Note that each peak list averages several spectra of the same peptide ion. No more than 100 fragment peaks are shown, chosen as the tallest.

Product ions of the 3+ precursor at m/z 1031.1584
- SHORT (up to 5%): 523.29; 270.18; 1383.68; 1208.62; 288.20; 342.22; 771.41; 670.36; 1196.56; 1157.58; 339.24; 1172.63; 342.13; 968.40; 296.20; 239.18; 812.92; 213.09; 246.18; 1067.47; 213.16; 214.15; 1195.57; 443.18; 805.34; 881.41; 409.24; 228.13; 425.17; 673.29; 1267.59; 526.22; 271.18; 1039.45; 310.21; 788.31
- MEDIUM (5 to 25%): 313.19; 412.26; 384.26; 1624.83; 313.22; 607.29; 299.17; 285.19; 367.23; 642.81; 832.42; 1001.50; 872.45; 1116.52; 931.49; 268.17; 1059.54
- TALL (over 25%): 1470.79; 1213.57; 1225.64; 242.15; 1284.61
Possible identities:
#1 MTLC[+57.0215]NM[+15.9949]AIEMGAKAGLVAPDETTFNYVK	uncertain, 45%
#2 MTLC[+57.0215]NMAIEM[+15.9949]GAKAGLVAPDETTFNYVK	outside chance, 30%
#3 M[+15.9949]TLC[+57.0215]NMAIEMGAKAGLVAPDETTFNYVK	outside chance, 15%
These differ only in where the modification sits.
Protein match: 3-isopropylmalate dehydratase large subunit (leuC, P0A6A6)
Species: Escherichia coli
Labelled peaks (first sequence): int AGL (242.15), y2 (246.18), int VAP (268.17), int GLV (270.18), int AKA (271.18), int PDE (342.13), y3 (409.24), int PDET (443.18), y4 (523.29), y10^2 (607.29), y11^2 (642.81), y5 (670.36), y6 (771.41), y15^2 (812.92), y7 (872.45), y8 (1001.50), y9 (1116.52), y10-H2O (1195.57), y10-NH3 (1196.56), y10 (1213.57), y11-NH3 (1267.59), y11 (1284.61), y12 (1383.68), y15 (1624.83)

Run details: Organism(s): Escherichia coli. Ion dissociation was performed by HCD.